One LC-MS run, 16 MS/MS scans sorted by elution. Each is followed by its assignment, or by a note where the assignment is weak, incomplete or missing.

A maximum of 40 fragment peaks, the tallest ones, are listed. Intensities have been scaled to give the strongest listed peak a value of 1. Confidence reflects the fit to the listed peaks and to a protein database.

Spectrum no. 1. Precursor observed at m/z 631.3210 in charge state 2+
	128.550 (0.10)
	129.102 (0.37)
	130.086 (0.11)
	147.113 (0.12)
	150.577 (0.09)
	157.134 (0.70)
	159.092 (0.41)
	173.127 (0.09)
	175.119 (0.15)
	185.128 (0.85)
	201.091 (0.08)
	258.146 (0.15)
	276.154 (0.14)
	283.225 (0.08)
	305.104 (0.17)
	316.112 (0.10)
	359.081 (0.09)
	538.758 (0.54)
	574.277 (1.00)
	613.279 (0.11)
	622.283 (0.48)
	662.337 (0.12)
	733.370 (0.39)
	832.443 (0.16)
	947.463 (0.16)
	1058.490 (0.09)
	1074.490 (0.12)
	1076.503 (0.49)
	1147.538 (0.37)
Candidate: IAEDVAKEEEK at M+1 (prob. 0.99)
Elemental formula: C53H89N13O22
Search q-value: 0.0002
Source protein: Ferritin (PSYICH_LOCUS2826, A0A9P0CJ53)
Order not fixed by the main ion series: K7-E9
Interpreted peaks: y1-18 at 129.102, y1-17 at 130.086, y1 at 147.113, a2 at 157.134, b2 at 185.128, y2-18 at 258.146, y2 at 276.154, int(AED) at 316.112, y9(2+) at 538.758, y10(2+) at 574.277, y5 at 662.337, y6 at 733.370, y7 at 832.443, y8 at 947.463, y9-18 at 1058.490, y9 at 1076.503, y10 at 1147.538

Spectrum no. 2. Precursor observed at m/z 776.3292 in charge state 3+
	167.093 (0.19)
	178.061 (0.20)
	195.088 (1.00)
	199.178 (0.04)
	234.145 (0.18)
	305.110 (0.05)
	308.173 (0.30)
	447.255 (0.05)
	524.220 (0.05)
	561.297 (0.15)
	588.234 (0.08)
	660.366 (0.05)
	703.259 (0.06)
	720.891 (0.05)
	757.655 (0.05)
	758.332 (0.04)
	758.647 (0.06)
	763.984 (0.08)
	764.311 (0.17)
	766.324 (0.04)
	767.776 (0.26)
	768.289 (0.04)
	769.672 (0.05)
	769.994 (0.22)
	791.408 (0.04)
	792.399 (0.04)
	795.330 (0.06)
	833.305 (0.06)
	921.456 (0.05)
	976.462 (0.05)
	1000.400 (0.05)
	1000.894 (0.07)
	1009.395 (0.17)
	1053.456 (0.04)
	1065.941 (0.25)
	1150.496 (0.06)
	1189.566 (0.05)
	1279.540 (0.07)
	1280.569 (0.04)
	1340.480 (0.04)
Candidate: GHLEENDHNEDDEMVNGGVSK at M+2 (prob. 0.99)
Elemental formula: C92H141N29O40S
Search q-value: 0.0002
Source protein: Moesin/ezrin/radixin homolog 1 (PSYICH_LOCUS7310, A0A9P0GAJ8)
Order not fixed by the main ion series: G1-H2, E4-D7, H8-N9, G17-V19, S20-K21
Interpreted peaks: a2 at 167.093, b2 at 195.088, y2 at 234.145, b3 at 308.173, y5 at 447.255, y6 at 561.297, b10(2+) at 588.234, y7 at 660.366, b12(2+) at 703.259, b13(2+) at 767.776, p-18(3+) at 769.672, p-17(3+) at 769.994, y8 at 791.408, b7 at 795.330, b14(2+) at 833.305, y18-18(2+) at 1000.400, y18-17(2+) at 1000.894, y18(2+) at 1009.395, y19(2+) at 1065.941, y11 at 1150.496, y12 at 1279.540

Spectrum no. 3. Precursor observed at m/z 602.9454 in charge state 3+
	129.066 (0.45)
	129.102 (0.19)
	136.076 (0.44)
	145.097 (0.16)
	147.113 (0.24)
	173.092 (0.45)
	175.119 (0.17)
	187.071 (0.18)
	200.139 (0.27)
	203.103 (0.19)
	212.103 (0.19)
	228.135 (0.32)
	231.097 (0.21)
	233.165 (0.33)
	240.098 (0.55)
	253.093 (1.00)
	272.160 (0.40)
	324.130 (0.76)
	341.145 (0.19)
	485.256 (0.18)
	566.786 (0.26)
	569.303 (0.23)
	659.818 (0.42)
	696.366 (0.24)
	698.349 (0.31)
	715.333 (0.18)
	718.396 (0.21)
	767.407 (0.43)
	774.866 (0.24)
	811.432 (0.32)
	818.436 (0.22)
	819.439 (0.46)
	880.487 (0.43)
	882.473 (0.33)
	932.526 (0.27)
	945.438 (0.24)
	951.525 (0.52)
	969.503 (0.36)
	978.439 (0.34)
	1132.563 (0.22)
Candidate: EQTEGEYSALEHEGVK at M+1 (prob. 0.99)
Elemental formula: C76H116N20O31
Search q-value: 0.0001
Source protein: Isopropylmalate dehydrogenase-like domain-containing protein (PSYICH_LOCUS6603, A0A9P0CSI2)
Order not fixed by the main ion series: E1-Q2, T3-E4, G5-E6, H12-V15
Interpreted peaks: y1-18 at 129.102, Y immonium at 136.076, y1 at 147.113, b2-18 at 240.098, int(SAL) at 272.160, int(HEG) at 324.130, b3-18 at 341.145, y9(2+) at 485.256, y10(2+) at 566.786, y5 at 569.303, y12(2+) at 659.818, y6 at 698.349, y13-18(2+) at 715.333, y14(2+) at 774.866, y7 at 811.432, y8 at 882.473, y9 at 969.503, y10 at 1132.563

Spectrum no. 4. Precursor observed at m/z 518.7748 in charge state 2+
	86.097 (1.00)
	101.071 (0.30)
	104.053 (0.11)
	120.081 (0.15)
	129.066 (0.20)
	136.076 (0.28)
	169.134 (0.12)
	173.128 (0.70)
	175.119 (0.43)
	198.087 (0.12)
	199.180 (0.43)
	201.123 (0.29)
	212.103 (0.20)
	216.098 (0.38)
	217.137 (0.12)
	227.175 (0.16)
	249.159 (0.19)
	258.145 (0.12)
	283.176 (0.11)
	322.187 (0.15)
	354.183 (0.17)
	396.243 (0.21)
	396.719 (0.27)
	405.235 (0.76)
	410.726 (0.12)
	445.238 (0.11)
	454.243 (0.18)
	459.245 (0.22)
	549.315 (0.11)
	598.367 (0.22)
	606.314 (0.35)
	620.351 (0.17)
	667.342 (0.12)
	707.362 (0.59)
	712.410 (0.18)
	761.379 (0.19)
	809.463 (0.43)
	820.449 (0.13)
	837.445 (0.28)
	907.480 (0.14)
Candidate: GASLTFHFR at M+1 (prob. 0.99)
Elemental formula: C48H70N14O12
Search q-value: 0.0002
Source protein: Trehalose 6-phosphate phosphatase (PSYICH_LOCUS522, A0A9P0G3K2)
Order not fixed by the main ion series: G1-A2
Interpreted peaks: L/I immonium at 86.097, a2 at 101.071, F immonium at 120.081, b2 at 129.066, int(SL-28) at 173.128, y1 at 175.119, b3-18 at 198.087, int(SL) at 201.123, b3 at 216.098, y2 at 322.187, y5(2+) at 354.183, y6(2+) at 410.726, y7-18(2+) at 445.238, y7(2+) at 454.243, y3 at 459.245, y4 at 606.314, y5 at 707.362, y6 at 820.449, y7 at 907.480

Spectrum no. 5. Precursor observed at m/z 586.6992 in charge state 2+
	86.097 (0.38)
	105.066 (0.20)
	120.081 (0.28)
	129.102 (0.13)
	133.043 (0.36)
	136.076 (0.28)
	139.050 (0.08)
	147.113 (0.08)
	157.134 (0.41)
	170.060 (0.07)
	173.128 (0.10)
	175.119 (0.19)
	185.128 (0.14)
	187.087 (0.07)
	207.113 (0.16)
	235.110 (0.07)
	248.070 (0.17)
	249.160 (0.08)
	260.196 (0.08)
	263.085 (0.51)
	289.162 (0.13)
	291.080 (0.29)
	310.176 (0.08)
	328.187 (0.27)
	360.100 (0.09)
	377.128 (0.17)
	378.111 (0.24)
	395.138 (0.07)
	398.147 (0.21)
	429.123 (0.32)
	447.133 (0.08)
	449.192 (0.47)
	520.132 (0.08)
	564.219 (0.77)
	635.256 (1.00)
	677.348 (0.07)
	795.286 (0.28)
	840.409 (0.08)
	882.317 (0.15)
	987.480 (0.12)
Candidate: C[+39.9949]FSC[+57.0215]ADC[+57.0215]NR (prob. 0.75)
Interpreted peaks: F immonium at 120.081, C(cam) immonium at 133.043, y1 at 175.119, int(FS-28) at 207.113, int(FS) at 235.110, int(SC[+57.0215]) at 248.070, a2 at 263.085, y2 at 289.162, b2 at 291.080, b3-18 at 360.100, int(FSC[+57.0215]-18) at 377.128, b3 at 378.111, int(FSC[+57.0215]) at 395.138, y6(2+) at 398.147, y3 at 449.192, b4-18 at 520.132, y4 at 564.219, y5 at 635.256, y6 at 795.286, y7 at 882.317

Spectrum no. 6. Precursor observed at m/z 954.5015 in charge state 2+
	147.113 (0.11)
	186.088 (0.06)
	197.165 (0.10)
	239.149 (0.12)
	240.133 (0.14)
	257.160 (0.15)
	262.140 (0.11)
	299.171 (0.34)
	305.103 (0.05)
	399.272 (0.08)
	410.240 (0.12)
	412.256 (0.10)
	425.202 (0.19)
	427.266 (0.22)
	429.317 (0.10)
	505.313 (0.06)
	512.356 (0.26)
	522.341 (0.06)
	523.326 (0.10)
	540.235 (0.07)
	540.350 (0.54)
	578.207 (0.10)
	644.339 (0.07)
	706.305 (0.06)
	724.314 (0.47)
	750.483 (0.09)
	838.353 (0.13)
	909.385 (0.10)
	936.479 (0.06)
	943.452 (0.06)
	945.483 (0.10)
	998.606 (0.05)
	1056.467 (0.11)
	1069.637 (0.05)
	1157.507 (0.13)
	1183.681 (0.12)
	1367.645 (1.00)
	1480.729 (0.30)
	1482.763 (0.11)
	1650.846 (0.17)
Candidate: KQGILPLTFANPSDYDK at M+1 (prob. 0.99)
Elemental formula: C87H135N21O27
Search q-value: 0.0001
Source protein: Aconitate hydratase, mitochondrial (PSYICH_LOCUS15597, A0A9P0GMS2)
Order not fixed by the main ion series: K1-Q2, G3-I4, P6-L7, P12-S13
Interpreted peaks: y1 at 147.113, int(QG) at 186.088, b2-18 at 239.149, b2-17 at 240.133, b2 at 257.160, y2 at 262.140, int(QGI) at 299.171, a4 at 399.272, b4-17 at 410.240, int(QGIL) at 412.256, y3 at 425.202, b4 at 427.266, a5 at 512.356, b5-18 at 522.341, b5-17 at 523.326, y4 at 540.235, b5 at 540.350, int(PSDYD) at 578.207, int(PLTFAN) at 644.339, y6-18 at 706.305, y6 at 724.314, b7 at 750.483, y7 at 838.353, y8 at 909.385, p-17(2+) at 945.483, b9 at 998.606, y9 at 1056.467, b10 at 1069.637, y10 at 1157.507, b11 at 1183.681, y12 at 1367.645, y13 at 1480.729, y15 at 1650.846

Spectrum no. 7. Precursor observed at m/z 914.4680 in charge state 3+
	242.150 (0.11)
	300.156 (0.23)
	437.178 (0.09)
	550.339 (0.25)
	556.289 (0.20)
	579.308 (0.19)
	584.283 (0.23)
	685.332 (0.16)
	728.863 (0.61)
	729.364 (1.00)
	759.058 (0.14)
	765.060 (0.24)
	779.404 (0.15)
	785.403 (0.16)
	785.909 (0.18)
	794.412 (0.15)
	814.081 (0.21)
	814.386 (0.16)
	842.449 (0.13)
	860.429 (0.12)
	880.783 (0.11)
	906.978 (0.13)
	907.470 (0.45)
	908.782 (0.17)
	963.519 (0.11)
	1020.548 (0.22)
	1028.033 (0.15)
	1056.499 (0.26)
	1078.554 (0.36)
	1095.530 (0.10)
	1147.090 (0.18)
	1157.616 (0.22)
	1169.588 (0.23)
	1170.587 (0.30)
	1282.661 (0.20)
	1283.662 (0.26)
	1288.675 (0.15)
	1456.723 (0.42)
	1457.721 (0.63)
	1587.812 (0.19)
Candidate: VAEFHTELELLPSDHIQNDVYIR at M+3 (prob. 0.99)
Elemental formula: C123H188N32O39
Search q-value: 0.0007
Source protein: 26S proteasome non-ATPase regulatory subunit 8 (PSYICH_LOCUS3284, A0A9P0G6P7)
Order not fixed by the main ion series: V1-E3, F4-H5, L8-E9, P12-D14, N18-D19, V20-R23
Interpreted peaks: int(IQ) at 242.150, b3 at 300.156, int(PSDH) at 437.178, y4 at 550.339, a5 at 556.289, y9(2+) at 579.308, b5 at 584.283, b6 at 685.332, y12(2+) at 728.863, y12(2+)+i at 729.364, y6 at 779.404, y13(2+) at 785.403, y13(2+)+i at 785.909, b7 at 814.386, y7 at 907.470, y8 at 1020.548, b9 at 1056.499, y9 at 1157.616, b10 at 1169.588, b10+i at 1170.587, b11 at 1282.661, b11+i at 1283.662, y12 at 1456.723, y12+i at 1457.721

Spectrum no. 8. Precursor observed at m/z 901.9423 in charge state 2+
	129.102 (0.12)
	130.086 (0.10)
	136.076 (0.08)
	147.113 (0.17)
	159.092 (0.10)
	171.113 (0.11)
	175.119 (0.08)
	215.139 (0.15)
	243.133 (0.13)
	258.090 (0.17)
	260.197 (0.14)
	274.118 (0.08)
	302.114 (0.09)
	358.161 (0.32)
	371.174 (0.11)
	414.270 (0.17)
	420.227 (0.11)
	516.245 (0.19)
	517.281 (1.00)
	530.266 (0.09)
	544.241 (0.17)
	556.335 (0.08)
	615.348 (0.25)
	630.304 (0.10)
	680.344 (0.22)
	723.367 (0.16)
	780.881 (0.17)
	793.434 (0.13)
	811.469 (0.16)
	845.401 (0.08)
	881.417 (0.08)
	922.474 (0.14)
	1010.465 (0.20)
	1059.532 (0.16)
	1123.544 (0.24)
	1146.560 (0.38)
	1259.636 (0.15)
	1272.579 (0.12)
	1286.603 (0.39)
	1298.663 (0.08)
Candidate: IEDWLSHELYPC[+57.0215]IK (prob. 0.99)
Elemental formula: C83H123N19O24S
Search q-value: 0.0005
Source protein: lysozyme (PSYICH_LOCUS11815, A0A9P0D9C3)
Order not fixed by the main ion series: none
Interpreted peaks: y1-18 at 129.102, y1-17 at 130.086, Y immonium at 136.076, y1 at 147.113, W immonium at 159.092, a2 at 215.139, b2 at 243.133, int(PC[+57.0215]) at 258.090, y2 at 260.197, int(DW-28) at 274.118, int(DW) at 302.114, b3 at 358.161, int(PC[+57.0215]I) at 371.174, y3 at 420.227, a4 at 516.245, y4 at 517.281, y8(2+) at 530.266, b4 at 544.241, y5 at 680.344, y11(2+) at 723.367, y12(2+) at 780.881, y6 at 793.434, y13(2+) at 845.401, b7 at 881.417, y7 at 922.474, b8 at 1010.465, y8 at 1059.532, b9 at 1123.544, y9 at 1146.560, y10 at 1259.636, b10 at 1286.603

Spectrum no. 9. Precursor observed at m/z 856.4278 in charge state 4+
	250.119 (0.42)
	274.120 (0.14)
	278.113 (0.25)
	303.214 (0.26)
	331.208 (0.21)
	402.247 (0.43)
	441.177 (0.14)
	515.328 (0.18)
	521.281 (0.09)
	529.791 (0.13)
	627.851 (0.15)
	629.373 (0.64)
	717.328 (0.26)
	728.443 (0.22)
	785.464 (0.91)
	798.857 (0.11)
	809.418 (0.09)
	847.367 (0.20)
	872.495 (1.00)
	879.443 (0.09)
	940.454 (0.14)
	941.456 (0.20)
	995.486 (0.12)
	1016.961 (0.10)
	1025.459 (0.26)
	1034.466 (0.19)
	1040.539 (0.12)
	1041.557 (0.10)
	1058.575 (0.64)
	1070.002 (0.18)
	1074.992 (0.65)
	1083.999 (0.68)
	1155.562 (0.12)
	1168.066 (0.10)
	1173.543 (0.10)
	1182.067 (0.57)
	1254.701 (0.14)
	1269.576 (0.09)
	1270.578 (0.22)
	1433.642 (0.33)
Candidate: LGC[+57.0215]STSSVHGWIIGEHGDSSVPVWSGVNIAGVR at M+2 (prob. 0.90)
Elemental formula: C149H230N44O47S
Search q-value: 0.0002
Source protein: L-lactate dehydrogenase (PSYICH_LOCUS23, A0A9P0CCN5)
Order not fixed by the main ion series: L1-S20, P22-V23, G31-R33
Interpreted peaks: int(WS) at 274.120, y3 at 331.208, y4 at 402.247, y5 at 515.328, y10-17(2+) at 521.281, y10(2+) at 529.791, y12(2+) at 627.851, y6 at 629.373, y7 at 728.443, y8 at 785.464, y9 at 872.495, b20-18(2+) at 1025.459, b20(2+) at 1034.466, y10-17 at 1041.557, y10 at 1058.575, b21-18(2+) at 1074.992, b21(2+) at 1083.999, b23(2+) at 1182.067, y12 at 1254.701

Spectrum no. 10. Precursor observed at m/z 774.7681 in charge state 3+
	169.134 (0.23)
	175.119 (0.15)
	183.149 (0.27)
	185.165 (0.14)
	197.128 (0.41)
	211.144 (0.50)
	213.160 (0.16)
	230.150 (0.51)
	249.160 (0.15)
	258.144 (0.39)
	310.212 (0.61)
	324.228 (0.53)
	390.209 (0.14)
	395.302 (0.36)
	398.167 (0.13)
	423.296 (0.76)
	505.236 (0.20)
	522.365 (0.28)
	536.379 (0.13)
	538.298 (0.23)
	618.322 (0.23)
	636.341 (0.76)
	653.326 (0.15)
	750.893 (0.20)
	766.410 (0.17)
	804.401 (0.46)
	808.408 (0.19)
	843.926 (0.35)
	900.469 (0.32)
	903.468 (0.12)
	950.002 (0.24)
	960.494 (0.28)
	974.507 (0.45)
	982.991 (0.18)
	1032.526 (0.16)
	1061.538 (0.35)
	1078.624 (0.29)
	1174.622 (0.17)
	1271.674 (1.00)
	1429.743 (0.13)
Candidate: VPLIVIADAGTPITGHIDSIYR at M+1 (prob. 0.99)
Elemental formula: C106H173N27O31
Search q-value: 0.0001
Source protein: Pyridoxal-dependent decarboxylase domain-containing protein 1 (PSYICH_LOCUS11865, A0A9P0D9H1)
Order not fixed by the main ion series: V1-P2, G10-T11, S19-Y21
Interpreted peaks: a2 at 169.134, y1 at 175.119, int(PL-28) at 183.149, int(IV-28) at 185.165, b2 at 197.128, int(PL) at 211.144, int(IV) at 213.160, b3 at 310.212, int(PLI) at 324.228, a4 at 395.302, b4 at 423.296, b5 at 522.365, int(PLIVI) at 536.379, y4 at 538.298, y11(2+) at 636.341, y5 at 653.326, y14(2+) at 750.893, y6 at 766.410, y15(2+) at 808.408, y16(2+) at 843.926, y17(2+) at 900.469, y7 at 903.468, y18(2+) at 950.002, y8 at 960.494, y9 at 1061.538, y10 at 1174.622, y11 at 1271.674, y13 at 1429.743

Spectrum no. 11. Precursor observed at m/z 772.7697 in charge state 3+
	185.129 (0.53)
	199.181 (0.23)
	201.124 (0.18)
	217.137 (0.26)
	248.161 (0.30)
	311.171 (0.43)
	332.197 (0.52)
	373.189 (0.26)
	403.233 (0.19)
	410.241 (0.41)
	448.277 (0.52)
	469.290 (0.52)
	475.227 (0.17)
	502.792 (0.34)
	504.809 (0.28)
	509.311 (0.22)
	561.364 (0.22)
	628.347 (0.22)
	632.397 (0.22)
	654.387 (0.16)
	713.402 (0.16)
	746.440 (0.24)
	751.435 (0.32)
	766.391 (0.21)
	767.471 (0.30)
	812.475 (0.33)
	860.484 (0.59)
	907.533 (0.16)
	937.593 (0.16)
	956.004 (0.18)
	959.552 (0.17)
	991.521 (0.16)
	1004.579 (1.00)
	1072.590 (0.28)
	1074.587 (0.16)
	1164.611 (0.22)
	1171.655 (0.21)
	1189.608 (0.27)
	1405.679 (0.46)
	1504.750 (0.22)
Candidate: DLKPSILIGAAAC[+57.0215]PGVFTSGVLK at M+2 (prob. 0.90)
Elemental formula: C105H176N26O30S
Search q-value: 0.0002
Source protein: Malic enzyme (PSYICH_LOCUS3080, A0A9P0CL55)
Order not fixed by the main ion series: D1-I6, I8-G9, G15-V16, F17-K23
Interpreted peaks: a2 at 201.124, b9(2+) at 469.290, y10(2+) at 502.792, b10(2+) at 504.809, b6 at 654.387, y7 at 751.435, b7 at 767.471, y9 at 907.533, y10 at 1004.579, y11 at 1164.611

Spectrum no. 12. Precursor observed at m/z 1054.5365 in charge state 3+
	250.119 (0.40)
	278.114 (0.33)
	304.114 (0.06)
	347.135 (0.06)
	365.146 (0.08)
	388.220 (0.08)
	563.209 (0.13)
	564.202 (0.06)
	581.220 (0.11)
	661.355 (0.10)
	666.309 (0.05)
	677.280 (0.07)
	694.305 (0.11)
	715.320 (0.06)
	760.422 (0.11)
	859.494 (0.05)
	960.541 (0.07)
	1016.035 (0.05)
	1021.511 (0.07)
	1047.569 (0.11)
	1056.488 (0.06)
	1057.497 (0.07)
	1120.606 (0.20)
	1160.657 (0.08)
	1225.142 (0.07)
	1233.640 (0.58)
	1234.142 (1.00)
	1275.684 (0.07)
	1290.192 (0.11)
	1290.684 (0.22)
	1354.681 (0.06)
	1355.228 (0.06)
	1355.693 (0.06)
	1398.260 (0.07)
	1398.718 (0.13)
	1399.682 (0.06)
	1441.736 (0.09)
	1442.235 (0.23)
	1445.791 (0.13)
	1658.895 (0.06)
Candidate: NYSSELPEPIFSHNVGLDLSTVVSSVSGPK at M+2 (prob. 0.85); NYSSELPEPIFSHN[+0.9840]VGLDLSTVVSSVSGPK at M+1 (prob. 0.10)
Either deamidation, or the instrument picked a heavier isotope.
Elemental formula: C140H219N35O48
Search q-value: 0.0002
Source protein: Cytoplasmic aconitate hydratase (PSYICH_LOCUS13773, A0A9P0DBD9)
Order not fixed by the main ion series: N1-Y2, S4-E5, P7-E8, P9-H13, N14-V15, G16-L17, S24-V26, S27-K30
Interpreted peaks for the leading candidate: a2 at 250.119, b2 at 278.114, int(SSE) at 304.114, b3-18 at 347.135, b3 at 365.146, y4 at 388.220, b5-18 at 563.209, b5-17 at 564.202, b5 at 581.220, y7 at 661.355, a6 at 666.309, b6-17 at 677.280, b6 at 694.305, y8 at 760.422, y9 at 859.494, y10 at 960.541, y11 at 1047.569, y22(2+) at 1120.606, y12 at 1160.657, y24-17(2+) at 1225.142, y24(2+) at 1233.640, y24(2+)+i at 1234.142, y13 at 1275.684, y25(2+) at 1290.192, y25(2+)+i at 1290.684, y28(2+) at 1441.736, y28(2+)+i at 1442.235, y15 at 1445.791, y17 at 1658.895

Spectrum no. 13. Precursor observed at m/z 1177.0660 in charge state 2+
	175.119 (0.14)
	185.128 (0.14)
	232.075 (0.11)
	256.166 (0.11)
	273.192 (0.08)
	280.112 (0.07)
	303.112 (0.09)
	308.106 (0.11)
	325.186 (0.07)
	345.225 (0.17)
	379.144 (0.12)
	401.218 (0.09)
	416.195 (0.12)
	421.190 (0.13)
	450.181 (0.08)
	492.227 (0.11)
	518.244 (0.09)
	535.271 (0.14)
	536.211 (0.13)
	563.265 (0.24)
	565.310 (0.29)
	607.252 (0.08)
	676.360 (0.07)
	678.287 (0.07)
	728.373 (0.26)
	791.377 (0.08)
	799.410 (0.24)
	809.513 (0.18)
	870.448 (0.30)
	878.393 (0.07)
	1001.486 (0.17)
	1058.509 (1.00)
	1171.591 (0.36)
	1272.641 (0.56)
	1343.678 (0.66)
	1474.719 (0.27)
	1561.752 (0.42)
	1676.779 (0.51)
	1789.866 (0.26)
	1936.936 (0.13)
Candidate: LAAC[+57.0215]FLDSMATLGMAAYGYGIR at M+1 (prob. 0.99)
Elemental formula: C104H162N26O30S3
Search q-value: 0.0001
Source protein: Alpha-1,4 glucan phosphorylase (PSYICH_LOCUS817, A0A9P0CIF6)
Order not fixed by the main ion series: L1-A2, G18-Y19, G20-I21
Interpreted peaks: y1 at 175.119, b2 at 185.128, int(AC[+57.0215]) at 232.075, b3 at 256.166, int(C[+57.0215]F-28) at 280.112, int(AAC[+57.0215]) at 303.112, int(C[+57.0215]F) at 308.106, y3 at 345.225, int(AC[+57.0215]F) at 379.144, b4 at 416.195, int(C[+57.0215]FL) at 421.190, int(AAC[+57.0215]F) at 450.181, int(AC[+57.0215]FL) at 492.227, a5 at 535.271, b5 at 563.265, y5 at 565.310, y6 at 728.373, b7 at 791.377, y7 at 799.410, y8 at 870.448, y9 at 1001.486, y10 at 1058.509, y11 at 1171.591, y12 at 1272.641, y13 at 1343.678, y14 at 1474.719, y15 at 1561.752, y16 at 1676.779, y17 at 1789.866, y18 at 1936.936

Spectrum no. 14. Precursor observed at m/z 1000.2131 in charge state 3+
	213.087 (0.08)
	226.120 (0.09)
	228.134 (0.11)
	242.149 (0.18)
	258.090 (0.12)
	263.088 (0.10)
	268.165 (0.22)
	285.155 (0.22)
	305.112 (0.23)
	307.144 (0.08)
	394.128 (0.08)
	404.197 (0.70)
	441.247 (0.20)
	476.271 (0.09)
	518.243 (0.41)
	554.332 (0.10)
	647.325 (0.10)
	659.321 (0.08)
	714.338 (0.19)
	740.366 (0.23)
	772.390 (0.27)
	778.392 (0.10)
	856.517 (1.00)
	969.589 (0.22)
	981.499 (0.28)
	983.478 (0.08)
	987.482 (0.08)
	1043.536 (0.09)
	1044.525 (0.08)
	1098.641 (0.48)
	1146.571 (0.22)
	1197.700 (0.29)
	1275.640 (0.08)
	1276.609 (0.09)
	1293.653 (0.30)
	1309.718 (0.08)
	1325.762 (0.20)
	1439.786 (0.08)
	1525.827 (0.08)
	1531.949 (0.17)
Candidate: VINNINSIMTDTEILQVELPGIIESLK at M+2 (prob. 0.70); VINNIN[+0.9840]SIMTDTEILQVELPGIIESLK at M+1 (prob. 0.20)
Either deamidation, or the instrument picked a heavier isotope.
Source protein: Myosin light chain kinase, smooth muscle (PSYICH_LOCUS3362, A0A9P0G9M1)
Interpreted peaks for the leading candidate: int(LPG) at 268.165, b4 at 441.247, y4 at 476.271, b5 at 554.332, y8 at 856.517, y9 at 969.589, y10 at 1098.641, y11 at 1197.700, y12 at 1325.762

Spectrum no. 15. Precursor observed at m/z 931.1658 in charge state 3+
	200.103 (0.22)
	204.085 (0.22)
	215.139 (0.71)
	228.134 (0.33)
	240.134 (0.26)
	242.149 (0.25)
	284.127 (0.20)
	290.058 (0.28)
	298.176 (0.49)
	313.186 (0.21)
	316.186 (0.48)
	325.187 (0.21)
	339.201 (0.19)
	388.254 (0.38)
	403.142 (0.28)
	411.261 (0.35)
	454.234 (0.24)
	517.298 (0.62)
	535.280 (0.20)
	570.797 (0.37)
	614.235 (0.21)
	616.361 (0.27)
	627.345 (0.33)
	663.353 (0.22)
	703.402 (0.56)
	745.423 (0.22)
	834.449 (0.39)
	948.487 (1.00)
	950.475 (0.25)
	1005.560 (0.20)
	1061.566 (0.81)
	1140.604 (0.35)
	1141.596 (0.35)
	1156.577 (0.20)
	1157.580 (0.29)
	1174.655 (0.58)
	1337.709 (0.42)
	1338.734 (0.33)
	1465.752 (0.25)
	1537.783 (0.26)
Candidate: TITISGNPDAVALAQYLINMSVELQK at M+2 (prob. 0.98)
Elemental formula: C123H205N31O40S
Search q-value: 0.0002
Source protein: K Homology domain-containing protein (PSYICH_LOCUS3038, A0A9P0CK32)
Order not fixed by the main ion series: T1-I2, I4-A12, L13-A14, L24-K26
Interpreted peaks: int(AQ) at 200.103, b2 at 215.139, int(IN) at 228.134, int(LQ) at 242.149, b3-18 at 298.176, int(LAQ) at 313.186, b3 at 316.186, y3 at 388.254, b4-18 at 411.261, y4 at 517.298, y5 at 616.361, y6 at 703.402, y7 at 834.449, y8 at 948.487, y9 at 1061.566, b12 at 1140.604, y10 at 1174.655, y11 at 1337.709, y12 at 1465.752

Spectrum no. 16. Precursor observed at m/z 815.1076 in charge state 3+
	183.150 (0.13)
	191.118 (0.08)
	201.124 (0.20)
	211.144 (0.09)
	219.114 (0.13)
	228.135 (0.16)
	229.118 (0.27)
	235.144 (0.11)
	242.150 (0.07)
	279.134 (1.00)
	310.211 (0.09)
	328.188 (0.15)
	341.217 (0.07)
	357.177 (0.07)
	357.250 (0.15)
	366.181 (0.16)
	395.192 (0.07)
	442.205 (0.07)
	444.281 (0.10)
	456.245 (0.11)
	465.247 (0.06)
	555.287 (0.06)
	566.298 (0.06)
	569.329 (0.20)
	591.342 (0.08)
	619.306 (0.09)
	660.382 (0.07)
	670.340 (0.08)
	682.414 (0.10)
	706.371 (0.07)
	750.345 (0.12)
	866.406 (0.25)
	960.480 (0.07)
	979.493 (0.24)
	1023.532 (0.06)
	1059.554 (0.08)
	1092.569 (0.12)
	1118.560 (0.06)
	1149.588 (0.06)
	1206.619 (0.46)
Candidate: DLVQLIVNNNIGGIIC[+57.0215]DFSPLK at M+1 (prob. 0.95)
Elemental formula: C109H180N28O33S
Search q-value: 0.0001
Source protein: Deoxyribodipyrimidine photo-lyase (PSYICH_LOCUS2678, A0A9P0G6E3)
Order not fixed by the main ion series: D1-L2, V7-I11, D17-F18, P20-K22
Interpreted peaks: int(PL-28) at 183.150, a2 at 201.124, int(PL) at 211.144, int(VQ) at 228.135, b2 at 229.118, int(QL) at 242.150, b3 at 328.188, int(LVQ) at 341.217, y3 at 357.250, int(VNNN) at 442.205, y4 at 444.281, b4 at 456.245, y10-18(2+) at 566.298, b5 at 569.329, b6 at 682.414, y6 at 706.371, y7 at 866.406, y8 at 979.493, y9 at 1092.569, y10 at 1149.588, y11 at 1206.619

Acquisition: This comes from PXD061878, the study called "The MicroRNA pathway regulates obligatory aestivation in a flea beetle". This sample is of Psylliodes chrysocephalus origin. Conditions of this sample: material: whole body, adult females (pool of 4). Peptides were generated by digestion with trypsin. Instrument: Q Exactive; fragmentation: HCD.